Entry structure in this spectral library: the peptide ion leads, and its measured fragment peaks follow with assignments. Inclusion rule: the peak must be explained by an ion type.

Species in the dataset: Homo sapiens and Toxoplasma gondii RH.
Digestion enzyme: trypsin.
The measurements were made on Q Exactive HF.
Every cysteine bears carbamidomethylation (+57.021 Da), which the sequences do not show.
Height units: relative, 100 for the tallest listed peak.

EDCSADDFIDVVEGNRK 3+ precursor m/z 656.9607
120.081 5 immonium F
129.103 3 y1-H2O
133.043 3 immonium C(cam)
302.099 3 internal-ADD
378.131 3 internal-DDF
387.099 4 b3-H2O
474.287 13 y4
491.215 2 internal-DDFI
603.323 26 y5
646.338 5 y11++
685.359 3 y6-NH3
702.391 51 y6
739.375 4 y13++
801.461 33 y7
916.486 100 y8
1029.569 35 y9
1176.649 14 y10
Probability: 0.99

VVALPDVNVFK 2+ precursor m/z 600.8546
120.081 15 immonium F
129.103 2 y1-H2O
171.150 11 a2
199.144 15 b2
270.181 18 b3
294.182 3 y2
312.156 5 internal-PDV
393.249 3 y3
409.725 8 y7++
426.200 21 internal-PDVN
507.291 7 y4
525.267 21 internal-PDVNV
606.359 14 y5
721.385 5 y6
818.443 100 y7
931.525 12 y8
984.564 45 y9-H2O
1002.565 42 y9
Probability: 0.99

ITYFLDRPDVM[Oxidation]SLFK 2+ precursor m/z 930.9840
120.081 6 immonium F
129.103 3 y1-H2O
136.076 4 immonium Y
147.113 4 y1
187.144 2 a2
197.129 3 b2-H2O
215.140 3 b2
294.182 13 y2
360.194 8 b3-H2O
378.204 2 b3
412.185 3 internal-TYF
494.296 3 y4
497.278 5 a4
525.273 5 b4
676.405 7 y6-CH4SO
892.456 12 b7-NH3
898.983 100 precursor-CH4SO++
909.485 16 b7
1091.551 9 y9-NH3
1121.562 77 b9
1192.633 26 a10
1220.628 21 b10
1272.702 11 y11-CH4SO
1390.700 35 b12-CH4SO
1503.779 35 b13-CH4SO
1650.850 41 b14-CH4SO
Probability: 0.99